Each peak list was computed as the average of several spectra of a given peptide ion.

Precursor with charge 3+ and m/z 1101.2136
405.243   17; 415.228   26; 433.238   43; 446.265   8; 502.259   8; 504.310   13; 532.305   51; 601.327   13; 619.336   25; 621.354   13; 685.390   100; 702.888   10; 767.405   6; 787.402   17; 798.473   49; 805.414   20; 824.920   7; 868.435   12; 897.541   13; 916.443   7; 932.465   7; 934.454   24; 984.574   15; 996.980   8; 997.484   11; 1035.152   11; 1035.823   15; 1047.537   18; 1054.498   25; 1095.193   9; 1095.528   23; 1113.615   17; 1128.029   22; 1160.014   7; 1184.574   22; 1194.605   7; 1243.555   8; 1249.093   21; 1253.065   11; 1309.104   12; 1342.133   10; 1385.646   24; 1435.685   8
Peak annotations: 446.265: y4; 685.390: y7; 798.473: y8; 897.541: y9; 984.574: y10; 1113.615: y11; 621.354: y12^2+; 702.888: y13^2+; 767.405: y14^2+; 824.920: y15^2+; 868.435: y16^2+; 932.465: y17^2+; 996.980: y18^2+; 1054.498: y19^2+; 1128.029: y20^2+; 1184.574: y21^2+; 1249.093: y22^2+; 1342.133: y23^2+; 1385.646: y24^2+; 1035.152: y27^3+; 433.238: b4; 532.305: b5; 619.336: b6; 805.414: b7; 934.454: b8; 1047.537: b9; 1194.605: b10; 1309.104: b22^2+; 415.228: b4-H2O; 601.327: b6-H2O; 787.402: b7-H2O; 916.443: b8-H2O; 1243.555: b21-H2O^2+; 405.243: a4; 504.310: a5; 1095.193: prec-H2O^3+; 1095.528: prec-NH3^3+; 997.484: y18^2+ 13C
ID: VVSFVSWELFDEQSDEYKESVLPAAVTAR
Probability correct: 0.99
Mods: none | Elemental formula: C150H225N35O49 | Monoisotopic mass: 3300.6190 Da | Protein: Transketolase, chloroplastic (Q7SIC9) | Order taken from the database: S3-F4, P23-A25, V26-R29

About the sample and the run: The sample analysed here came from Zea mays. Fragmented by CID.